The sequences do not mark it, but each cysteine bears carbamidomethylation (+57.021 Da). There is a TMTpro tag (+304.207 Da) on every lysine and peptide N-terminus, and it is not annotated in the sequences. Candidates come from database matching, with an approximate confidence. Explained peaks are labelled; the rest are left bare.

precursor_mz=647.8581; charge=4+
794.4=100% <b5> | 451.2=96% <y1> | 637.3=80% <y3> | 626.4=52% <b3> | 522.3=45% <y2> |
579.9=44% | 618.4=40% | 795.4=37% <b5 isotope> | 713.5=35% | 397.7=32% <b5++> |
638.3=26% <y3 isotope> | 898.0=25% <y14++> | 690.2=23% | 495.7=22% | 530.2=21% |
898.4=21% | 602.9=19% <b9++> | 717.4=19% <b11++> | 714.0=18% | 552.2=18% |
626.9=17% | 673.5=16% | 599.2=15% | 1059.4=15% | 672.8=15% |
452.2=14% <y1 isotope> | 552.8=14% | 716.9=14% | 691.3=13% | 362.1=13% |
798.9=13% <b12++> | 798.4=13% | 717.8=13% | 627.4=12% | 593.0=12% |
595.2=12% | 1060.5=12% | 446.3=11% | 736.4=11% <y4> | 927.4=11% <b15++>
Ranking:
* ASYPAPVITDIYGEAVDAK (confidence 0.90)
Chemical formula: C106[13C]14H188N22[15N]4O36
From protein: Uncharacterized protein (KY5_6405c, A0A291QIZ3)
Position in protein: 159-177

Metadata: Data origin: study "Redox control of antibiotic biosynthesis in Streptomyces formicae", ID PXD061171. organism=Streptomyces formicae. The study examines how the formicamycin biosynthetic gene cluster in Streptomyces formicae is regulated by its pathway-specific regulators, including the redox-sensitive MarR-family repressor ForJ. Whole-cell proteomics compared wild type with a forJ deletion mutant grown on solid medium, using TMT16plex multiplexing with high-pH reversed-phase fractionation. Conditions of this sample: material: whole-cell biomass; medium: SFM agar; time: 5 days growth. Digest: trypsin. The instrument was Orbitrap Eclipse, and the fragmentation method was CID. Expect fragment mass errors of up to 0.5 m/z.